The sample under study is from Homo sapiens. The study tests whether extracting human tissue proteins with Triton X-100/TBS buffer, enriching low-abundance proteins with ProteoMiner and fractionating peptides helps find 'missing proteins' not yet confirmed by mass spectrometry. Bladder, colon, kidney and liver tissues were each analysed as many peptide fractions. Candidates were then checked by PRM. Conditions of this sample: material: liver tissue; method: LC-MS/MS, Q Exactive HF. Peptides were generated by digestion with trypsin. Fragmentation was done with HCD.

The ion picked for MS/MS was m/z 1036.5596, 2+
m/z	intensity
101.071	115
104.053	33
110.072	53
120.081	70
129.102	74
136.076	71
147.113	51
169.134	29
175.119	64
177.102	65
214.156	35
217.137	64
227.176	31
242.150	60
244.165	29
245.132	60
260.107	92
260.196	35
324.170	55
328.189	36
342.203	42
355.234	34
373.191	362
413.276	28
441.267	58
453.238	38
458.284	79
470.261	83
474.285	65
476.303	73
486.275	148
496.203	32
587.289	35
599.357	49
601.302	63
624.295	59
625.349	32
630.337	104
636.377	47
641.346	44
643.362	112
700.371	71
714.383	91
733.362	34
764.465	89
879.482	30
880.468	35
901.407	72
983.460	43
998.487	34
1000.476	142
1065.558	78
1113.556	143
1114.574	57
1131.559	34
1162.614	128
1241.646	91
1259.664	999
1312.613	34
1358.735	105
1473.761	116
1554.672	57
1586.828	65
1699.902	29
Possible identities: {"IMQLLDVPPGEDKGGYVIK": "very strong, 99%"}
Modified residues: none
Monoisotopic mass: 2071.1024 Da
Precursor mass error: +1.1 ppm
Backbone bonds with an ion: 13 of 18
Taxon: Homo sapiens
Annotation:
101.071: Imm-Q
104.053: Imm-M
129.102: y1-H2O+
136.076: Imm-Y
147.113: y1+
214.156: internal QL-CO
217.137: a2+
227.176: internal LL
242.150: internal QL
245.132: b2+
260.107: internal MQ
260.196: y2+
328.189: internal LDV
342.203: internal LLD
355.234: internal QLL
373.191: b3+
470.261: internal QLLD
486.275: b4+
496.203: internal PPGED
599.357: b5+
624.295: internal PPGEDK
630.337: y12++
636.377: y6+
714.383: b6+
764.465: y7+
879.482: y8+
1065.558: y10+
1162.614: y11+
1241.646: y12-H2O+
1259.664: y12+
1358.735: y13+
1473.761: y14+
1586.828: y15+
1699.902: y16+